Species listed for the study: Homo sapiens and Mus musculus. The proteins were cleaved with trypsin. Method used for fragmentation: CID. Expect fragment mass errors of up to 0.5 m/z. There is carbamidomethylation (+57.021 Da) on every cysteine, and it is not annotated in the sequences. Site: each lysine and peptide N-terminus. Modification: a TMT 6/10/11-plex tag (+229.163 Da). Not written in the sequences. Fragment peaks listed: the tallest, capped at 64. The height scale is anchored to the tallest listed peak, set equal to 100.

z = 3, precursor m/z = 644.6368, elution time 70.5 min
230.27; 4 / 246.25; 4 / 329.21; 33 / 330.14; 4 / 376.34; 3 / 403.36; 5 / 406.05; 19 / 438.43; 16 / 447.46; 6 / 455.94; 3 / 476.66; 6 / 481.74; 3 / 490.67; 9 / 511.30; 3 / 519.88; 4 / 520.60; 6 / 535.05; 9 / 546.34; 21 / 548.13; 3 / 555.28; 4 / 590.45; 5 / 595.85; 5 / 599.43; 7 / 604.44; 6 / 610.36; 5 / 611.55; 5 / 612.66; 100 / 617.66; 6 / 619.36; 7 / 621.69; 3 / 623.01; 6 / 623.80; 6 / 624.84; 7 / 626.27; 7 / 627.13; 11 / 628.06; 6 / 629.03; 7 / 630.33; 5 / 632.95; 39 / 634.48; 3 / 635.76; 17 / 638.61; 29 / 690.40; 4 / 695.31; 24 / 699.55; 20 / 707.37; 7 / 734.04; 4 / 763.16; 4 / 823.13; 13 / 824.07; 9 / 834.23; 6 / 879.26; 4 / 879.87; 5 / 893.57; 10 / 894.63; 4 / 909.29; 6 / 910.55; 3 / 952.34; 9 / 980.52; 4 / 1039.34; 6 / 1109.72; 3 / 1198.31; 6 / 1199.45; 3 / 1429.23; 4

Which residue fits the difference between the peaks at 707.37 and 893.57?
For a gap of 186.20, the match is tryptophan (W), with residue mass 186.08.

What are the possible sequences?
{"VPPPSWSEQCECAR": "high"}

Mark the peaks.
329.21 b1 | 638.61 precursor-18(3+) | 695.31 y5 | 546.34 b8-18(2+) | 699.55 b10(2+) | 406.05 y3 | 823.13 y6 | 893.57 b6 | 490.67 b7(2+) | 535.05 y4 | 952.34 y7 | 707.37 b5 | 619.36 b9(2+) | 476.66 y7(2+) | 1039.34 y8 | 555.28 b8(2+) | 980.52 b7 | 894.63 b6 M+1 | 246.25 y2 | 481.74 b7-18(2+) | 1109.72 b8

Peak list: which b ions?
b1, b5, b6, b7, b8, b9 and b10.

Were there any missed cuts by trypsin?
It has none.